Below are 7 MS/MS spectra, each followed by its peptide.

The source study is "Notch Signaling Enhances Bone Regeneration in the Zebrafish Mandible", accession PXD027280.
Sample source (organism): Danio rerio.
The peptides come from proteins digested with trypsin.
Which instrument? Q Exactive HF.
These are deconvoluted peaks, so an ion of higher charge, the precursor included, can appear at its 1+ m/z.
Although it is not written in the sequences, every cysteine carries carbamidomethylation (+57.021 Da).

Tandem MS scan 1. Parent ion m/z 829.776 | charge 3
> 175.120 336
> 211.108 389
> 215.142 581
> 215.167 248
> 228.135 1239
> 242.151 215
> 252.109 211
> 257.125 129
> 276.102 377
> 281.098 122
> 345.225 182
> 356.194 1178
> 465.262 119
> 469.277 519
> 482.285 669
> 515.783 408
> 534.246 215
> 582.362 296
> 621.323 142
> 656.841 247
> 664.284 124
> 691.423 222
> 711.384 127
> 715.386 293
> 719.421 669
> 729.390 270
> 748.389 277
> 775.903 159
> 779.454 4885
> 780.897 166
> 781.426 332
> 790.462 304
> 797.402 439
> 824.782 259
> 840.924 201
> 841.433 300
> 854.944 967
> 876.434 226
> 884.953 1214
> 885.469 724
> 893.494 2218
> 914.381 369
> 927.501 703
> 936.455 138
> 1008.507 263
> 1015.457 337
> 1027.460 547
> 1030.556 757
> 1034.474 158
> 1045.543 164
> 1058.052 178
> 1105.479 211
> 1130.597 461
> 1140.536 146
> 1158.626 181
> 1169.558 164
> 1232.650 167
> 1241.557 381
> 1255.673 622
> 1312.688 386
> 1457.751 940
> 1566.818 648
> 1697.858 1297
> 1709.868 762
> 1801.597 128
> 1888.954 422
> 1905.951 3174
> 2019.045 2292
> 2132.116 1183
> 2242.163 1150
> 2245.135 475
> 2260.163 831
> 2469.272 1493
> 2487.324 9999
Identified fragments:
y1: 175.120
b2-NH3: 211.108
b2: 228.135
int. QL: 242.151
int. HN: 252.109
int. QQ: 257.125
y3: 345.225
b3: 356.194
y4-NH3: 465.262
b4: 469.277
y4: 482.285
y9^2: 515.783
b5: 582.362
y12^2: 656.841
a6: 691.423
y19^3: 711.384
b6: 719.421
b13^2: 729.390
y7: 779.454
y14^2: 780.897
b7: 790.462
y15-NH3^2: 840.924
y15-NH3^2+i: 841.433
b15^2: 854.944
y16-NH3^2: 876.434
y16^2: 884.953
y8: 893.494
b8: 927.501
y9: 1030.556
y19-NH3^2: 1058.052
y20^2: 1130.597
y10: 1158.626
b11: 1232.650
y11: 1255.673
y12: 1312.688
b13: 1457.751
y15: 1697.858
b17-H2O: 1888.954
y17: 1905.951
y18: 2019.045
y19: 2132.116
y20-H2O: 2242.163
y20: 2260.163
prec: 2487.324
Top hit: VQQLLHAHTFGPQHNPTVHGLR (99%)

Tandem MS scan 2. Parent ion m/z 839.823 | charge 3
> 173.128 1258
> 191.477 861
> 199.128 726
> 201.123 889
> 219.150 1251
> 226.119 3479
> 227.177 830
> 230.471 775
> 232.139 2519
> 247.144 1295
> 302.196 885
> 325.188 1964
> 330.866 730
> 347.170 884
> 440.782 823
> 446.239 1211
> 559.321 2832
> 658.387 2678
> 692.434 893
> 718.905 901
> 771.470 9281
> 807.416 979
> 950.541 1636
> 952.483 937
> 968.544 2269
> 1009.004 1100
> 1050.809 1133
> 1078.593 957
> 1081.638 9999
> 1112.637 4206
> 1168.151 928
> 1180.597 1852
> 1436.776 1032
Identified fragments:
int. VT-CO: 173.128
int. VT: 201.123
int. PQ: 226.119
b2: 227.177
y2: 232.139
int. PQV: 325.188
y3: 347.170
y4: 446.239
y5: 559.321
y6: 658.387
y13^2: 718.905
y7: 771.470
b9-H2O: 950.541
b9: 968.544
b10: 1081.638
y10: 1112.637
Top hit: ILVTHGISFLPQVNNILVLVDGR (90%)

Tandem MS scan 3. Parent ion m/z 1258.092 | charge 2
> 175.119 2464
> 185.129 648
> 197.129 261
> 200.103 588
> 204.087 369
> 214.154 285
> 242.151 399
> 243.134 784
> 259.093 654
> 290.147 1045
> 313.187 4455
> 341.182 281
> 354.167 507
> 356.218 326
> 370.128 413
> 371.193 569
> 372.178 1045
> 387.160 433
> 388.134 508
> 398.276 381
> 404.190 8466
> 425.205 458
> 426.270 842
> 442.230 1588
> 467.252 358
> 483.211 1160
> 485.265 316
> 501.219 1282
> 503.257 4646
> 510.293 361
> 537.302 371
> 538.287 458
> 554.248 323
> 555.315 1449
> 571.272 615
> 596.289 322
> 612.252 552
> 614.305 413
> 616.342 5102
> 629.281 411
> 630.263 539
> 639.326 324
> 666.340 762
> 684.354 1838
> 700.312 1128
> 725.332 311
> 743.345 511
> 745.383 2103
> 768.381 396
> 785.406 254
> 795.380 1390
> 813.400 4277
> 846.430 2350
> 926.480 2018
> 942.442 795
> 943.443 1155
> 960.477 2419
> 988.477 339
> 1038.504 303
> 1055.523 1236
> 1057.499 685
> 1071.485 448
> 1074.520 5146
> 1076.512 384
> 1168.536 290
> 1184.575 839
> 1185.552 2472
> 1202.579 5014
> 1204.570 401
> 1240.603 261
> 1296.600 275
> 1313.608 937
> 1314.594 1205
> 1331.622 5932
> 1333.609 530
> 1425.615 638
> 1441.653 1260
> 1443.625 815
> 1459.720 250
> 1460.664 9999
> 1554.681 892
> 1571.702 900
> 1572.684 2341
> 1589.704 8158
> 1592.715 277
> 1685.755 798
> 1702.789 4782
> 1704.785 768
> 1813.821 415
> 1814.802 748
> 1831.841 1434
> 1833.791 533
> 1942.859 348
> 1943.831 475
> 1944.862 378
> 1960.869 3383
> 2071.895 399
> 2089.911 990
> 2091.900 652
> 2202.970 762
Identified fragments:
y1: 175.119
b2: 185.129
int. AQ: 200.103
int. QL-CO: 214.154
int. QL: 242.151
int. LE: 243.134
int. EE: 259.093
y2: 290.147
b3: 313.187
int. LEE-H2O: 354.167
int. QLE: 371.193
int. LEE: 372.178
y3-NH3: 387.160
int. EEE: 388.134
a4: 398.276
y3: 404.190
b4: 426.270
int. AQLE: 442.230
int. LEEE: 501.219
y4: 503.257
b5-H2O: 537.302
b5-NH3: 538.287
b5: 555.315
y5: 616.342
b6-H2O: 666.340
b6: 684.354
y6: 745.383
a7: 785.406
b7-H2O: 795.380
b7: 813.400
y7: 846.430
b8: 926.480
y8-NH3: 943.443
y8: 960.477
b9-NH3: 1038.504
b9: 1055.523
y9-NH3: 1057.499
y9: 1074.520
b10: 1184.575
y10-NH3: 1185.552
y10: 1202.579
b11-NH3: 1296.600
b11: 1313.608
y11-NH3: 1314.594
y11: 1331.622
b12: 1441.653
y12-NH3: 1443.625
y12: 1460.664
y13-H2O: 1571.702
y13-NH3: 1572.684
y13: 1589.704
y14-NH3: 1685.755
y14: 1702.789
y15-H2O: 1813.821
y15-NH3: 1814.802
y15: 1831.841
y16-H2O: 1942.859
y16-NH3: 1943.831
y16: 1960.869
y17-H2O: 2071.895
y17: 2089.911
Top hit: IAQLEEELEEEQNNTELVNDR (99%)

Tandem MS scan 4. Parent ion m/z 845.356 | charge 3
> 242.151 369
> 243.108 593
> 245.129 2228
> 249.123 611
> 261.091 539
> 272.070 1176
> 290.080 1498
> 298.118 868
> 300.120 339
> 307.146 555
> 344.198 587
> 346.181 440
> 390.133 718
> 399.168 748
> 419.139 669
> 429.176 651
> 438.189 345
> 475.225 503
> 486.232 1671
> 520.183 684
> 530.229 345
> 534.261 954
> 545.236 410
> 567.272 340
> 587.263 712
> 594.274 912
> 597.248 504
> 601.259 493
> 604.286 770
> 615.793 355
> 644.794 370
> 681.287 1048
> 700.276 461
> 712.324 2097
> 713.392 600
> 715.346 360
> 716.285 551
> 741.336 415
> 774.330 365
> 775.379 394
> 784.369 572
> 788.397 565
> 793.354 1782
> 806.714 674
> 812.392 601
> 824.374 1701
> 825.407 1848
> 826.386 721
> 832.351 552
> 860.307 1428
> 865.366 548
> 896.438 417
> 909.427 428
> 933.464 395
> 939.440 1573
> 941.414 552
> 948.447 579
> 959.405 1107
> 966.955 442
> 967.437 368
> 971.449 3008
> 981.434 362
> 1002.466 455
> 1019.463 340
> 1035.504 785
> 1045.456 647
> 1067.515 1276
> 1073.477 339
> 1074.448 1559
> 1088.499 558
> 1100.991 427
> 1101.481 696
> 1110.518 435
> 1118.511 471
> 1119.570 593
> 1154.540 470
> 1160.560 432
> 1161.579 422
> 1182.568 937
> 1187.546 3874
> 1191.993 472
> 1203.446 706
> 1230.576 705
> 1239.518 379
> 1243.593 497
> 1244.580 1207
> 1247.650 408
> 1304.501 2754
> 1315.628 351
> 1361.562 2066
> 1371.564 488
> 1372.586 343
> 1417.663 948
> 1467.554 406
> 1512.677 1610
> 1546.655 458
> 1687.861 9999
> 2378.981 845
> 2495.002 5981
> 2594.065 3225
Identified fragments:
y2: 307.146
y3: 438.189
b4: 486.232
b9^2: 534.261
b10^2: 615.793
y5: 700.276
b6: 712.324
b7: 825.407
y6: 860.307
b8: 939.440
b9: 1067.515
y9: 1203.446
b10: 1230.576
y10: 1304.501
y11: 1467.554
Top hit: REAEPEINQYTEDVCDFMCK (99%)

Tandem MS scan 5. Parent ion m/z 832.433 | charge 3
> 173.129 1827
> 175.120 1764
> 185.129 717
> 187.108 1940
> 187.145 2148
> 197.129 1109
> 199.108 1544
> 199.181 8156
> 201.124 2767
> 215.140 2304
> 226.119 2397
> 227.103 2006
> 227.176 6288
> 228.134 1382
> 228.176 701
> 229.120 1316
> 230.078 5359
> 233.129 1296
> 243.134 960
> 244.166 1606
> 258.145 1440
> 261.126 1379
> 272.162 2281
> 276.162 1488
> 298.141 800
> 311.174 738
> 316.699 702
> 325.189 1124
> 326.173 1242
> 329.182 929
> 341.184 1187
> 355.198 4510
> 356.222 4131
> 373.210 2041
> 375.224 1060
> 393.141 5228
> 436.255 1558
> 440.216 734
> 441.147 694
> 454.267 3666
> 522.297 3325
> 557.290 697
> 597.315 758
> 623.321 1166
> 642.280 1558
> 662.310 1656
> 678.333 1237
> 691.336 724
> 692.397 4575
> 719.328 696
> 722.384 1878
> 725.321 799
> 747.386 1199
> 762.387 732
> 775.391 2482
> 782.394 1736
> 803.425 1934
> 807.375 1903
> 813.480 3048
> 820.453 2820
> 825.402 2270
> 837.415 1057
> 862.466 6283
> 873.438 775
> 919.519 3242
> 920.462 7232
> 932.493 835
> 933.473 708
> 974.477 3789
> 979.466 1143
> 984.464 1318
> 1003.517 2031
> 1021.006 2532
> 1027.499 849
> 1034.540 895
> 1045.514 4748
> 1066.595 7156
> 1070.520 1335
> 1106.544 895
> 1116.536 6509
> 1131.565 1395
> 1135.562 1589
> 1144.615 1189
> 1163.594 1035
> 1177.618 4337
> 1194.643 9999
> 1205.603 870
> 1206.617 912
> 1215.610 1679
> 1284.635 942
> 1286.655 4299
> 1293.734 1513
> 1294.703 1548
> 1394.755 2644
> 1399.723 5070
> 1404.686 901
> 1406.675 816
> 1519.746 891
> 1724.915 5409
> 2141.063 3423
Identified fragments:
y1: 175.120
a2: 199.181
b2: 227.176
int. PQV: 325.189
b3: 356.222
int. DPQV: 440.216
y5: 623.321
y6: 722.384
y7: 837.415
y16^2: 862.466
y8: 974.477
b9-H2O: 979.466
y19^2: 1021.006
y9-H2O: 1027.499
y9: 1045.514
y20^2: 1070.520
y10: 1116.536
y11: 1215.610
y12: 1286.655
y13: 1399.723
Top hit: LLEVSDDPQVIAVAAHDVGEYVR (99%)

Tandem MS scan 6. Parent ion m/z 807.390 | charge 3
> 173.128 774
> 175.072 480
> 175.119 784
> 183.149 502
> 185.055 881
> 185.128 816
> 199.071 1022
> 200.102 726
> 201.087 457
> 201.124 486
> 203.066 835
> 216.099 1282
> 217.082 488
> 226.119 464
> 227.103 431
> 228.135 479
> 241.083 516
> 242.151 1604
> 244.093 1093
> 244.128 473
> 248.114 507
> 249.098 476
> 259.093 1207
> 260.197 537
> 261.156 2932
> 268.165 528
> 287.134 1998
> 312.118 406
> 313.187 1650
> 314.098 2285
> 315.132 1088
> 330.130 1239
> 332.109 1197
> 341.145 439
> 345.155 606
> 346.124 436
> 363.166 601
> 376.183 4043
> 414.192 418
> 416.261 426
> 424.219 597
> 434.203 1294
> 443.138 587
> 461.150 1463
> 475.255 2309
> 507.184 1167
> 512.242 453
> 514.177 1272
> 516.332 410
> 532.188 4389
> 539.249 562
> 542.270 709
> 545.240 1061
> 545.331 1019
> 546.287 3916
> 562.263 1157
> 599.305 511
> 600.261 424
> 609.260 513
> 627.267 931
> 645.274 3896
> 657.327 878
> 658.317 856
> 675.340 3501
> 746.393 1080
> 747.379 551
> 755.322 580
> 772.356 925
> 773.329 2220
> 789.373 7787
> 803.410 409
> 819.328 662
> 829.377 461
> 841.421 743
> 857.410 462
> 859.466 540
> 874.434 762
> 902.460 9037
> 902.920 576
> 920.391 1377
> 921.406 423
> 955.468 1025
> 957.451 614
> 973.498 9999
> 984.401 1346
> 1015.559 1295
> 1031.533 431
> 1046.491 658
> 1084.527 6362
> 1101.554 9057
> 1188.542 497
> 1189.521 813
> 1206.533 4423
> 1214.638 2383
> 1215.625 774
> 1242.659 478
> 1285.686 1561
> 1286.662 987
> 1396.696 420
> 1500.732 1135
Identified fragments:
a2: 175.072
b2-H2O: 185.055
int. AL: 185.128
int. SE-H2O: 199.071
int. QA: 200.102
int. EA: 201.087
b2: 203.066
int. SQ: 216.099
int. SE: 217.082
int. IN: 228.135
int. EE-H2O: 241.083
int. LQ: 242.151
int. NE: 244.093
y2-NH3: 244.128
int. EE: 259.093
y2: 261.156
int. SQA: 287.134
int. EEA-H2O: 312.118
int. ALQ: 313.187
b3-H2O: 314.098
int. NEA: 315.132
int. EEA: 330.130
b3: 332.109
int. QFS-H2O: 345.155
int. SEE: 346.124
int. QFS: 363.166
y3: 376.183
int. FSQA: 434.203
b4-H2O: 443.138
b4: 461.150
y4: 475.255
b5-H2O: 514.177
b5: 532.188
y10-H2O^2: 542.270
y5: 546.287
y11-NH3^2: 599.305
b6-H2O: 627.267
b6: 645.274
y6-H2O: 657.327
y6: 675.340
b7-H2O: 755.322
y7-NH3: 772.356
b7: 773.329
y7: 789.373
y8: 902.460
b8: 920.391
y9: 973.498
y10-NH3: 1084.527
y10: 1101.554
b11-NH3: 1189.521
b11: 1206.533
y11: 1214.638
y12: 1285.686
y13-NH3: 1396.696
Top hit: DSEEALQFSQAIQAINEAVDNK (99%)

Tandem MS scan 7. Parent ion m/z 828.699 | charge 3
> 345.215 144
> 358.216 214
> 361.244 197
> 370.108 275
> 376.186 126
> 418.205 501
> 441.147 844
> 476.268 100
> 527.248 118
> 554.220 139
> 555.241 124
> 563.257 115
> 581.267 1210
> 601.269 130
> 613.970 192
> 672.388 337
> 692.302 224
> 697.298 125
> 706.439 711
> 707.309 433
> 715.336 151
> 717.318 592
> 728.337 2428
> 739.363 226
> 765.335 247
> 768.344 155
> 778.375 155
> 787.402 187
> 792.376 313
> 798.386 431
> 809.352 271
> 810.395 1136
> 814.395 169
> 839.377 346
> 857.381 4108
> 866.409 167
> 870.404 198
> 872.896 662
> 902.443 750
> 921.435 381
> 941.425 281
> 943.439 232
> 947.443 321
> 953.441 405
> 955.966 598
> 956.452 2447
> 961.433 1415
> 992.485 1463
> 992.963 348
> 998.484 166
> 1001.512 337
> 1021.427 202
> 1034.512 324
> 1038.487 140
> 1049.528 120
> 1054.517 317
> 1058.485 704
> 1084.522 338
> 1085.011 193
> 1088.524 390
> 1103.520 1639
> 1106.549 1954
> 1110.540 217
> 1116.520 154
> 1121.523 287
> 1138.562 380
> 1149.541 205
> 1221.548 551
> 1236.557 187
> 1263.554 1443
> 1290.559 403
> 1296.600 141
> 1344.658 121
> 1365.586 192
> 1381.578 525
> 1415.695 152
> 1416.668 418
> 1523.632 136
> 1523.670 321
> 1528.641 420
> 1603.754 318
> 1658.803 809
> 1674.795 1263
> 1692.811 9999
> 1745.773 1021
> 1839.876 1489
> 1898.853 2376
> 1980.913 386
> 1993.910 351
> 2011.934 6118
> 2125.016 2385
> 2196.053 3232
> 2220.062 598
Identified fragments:
b3: 358.216
int. FVE: 376.186
y3: 418.205
y4-H2O: 563.257
y4: 581.267
y5: 728.337
y6-H2O: 839.377
y6: 857.381
y7: 956.452
b9: 961.433
b10: 1058.485
y8: 1103.520
b11: 1221.548
y9: 1263.554
b12: 1381.578
y11: 1523.670
b13: 1528.641
Top hit: MILDTTGNDPYCFVEFYENR (99%)